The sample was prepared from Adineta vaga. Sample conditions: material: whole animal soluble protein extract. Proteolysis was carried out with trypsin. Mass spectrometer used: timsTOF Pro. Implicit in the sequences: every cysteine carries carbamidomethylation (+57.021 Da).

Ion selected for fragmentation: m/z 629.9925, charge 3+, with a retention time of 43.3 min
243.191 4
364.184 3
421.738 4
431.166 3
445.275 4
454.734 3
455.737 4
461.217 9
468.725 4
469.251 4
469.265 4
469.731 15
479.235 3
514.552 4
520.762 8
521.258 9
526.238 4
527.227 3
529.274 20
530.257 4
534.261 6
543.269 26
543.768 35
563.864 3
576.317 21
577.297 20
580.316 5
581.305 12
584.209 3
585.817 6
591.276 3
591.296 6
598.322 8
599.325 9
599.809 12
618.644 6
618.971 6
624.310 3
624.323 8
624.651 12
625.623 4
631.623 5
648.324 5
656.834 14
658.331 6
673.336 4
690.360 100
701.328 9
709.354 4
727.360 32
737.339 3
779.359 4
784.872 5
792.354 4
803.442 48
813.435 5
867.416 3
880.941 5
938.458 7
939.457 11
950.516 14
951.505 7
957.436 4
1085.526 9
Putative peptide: KPKEDEPNFINMANLK (prob. 0.90)
Modifications: none | Elemental formula: C83H134N22O26S | Monoisotopic mass: 1886.9560 Da | Mass error: -0.2 ppm | Backbone bonds with an ion: 7 of 15 | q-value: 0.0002
Matched peaks: [(445.275, "y4"), (576.317, "y5"), (690.360, "y6"), (803.442, "y7"), (950.516, "y8"), (581.305, "y10++"), (598.322, "b5"), (727.360, "b6"), (364.184, "b6++"), (938.458, "b8"), (469.731, "b8++"), (1085.526, "b9"), (543.269, "b9++"), (599.809, "b10++"), (656.834, "b11++"), (673.336, "y6-NH3"), (580.316, "b5-H2O"), (709.354, "b6-H2O"), (461.217, "b8-NH3++"), (534.261, "b9-H2O++"), (591.296, "b10-NH3++"), (648.324, "b11-NH3++"), (624.323, "precursor-NH3+++"), (543.768, "b9++ isotope")]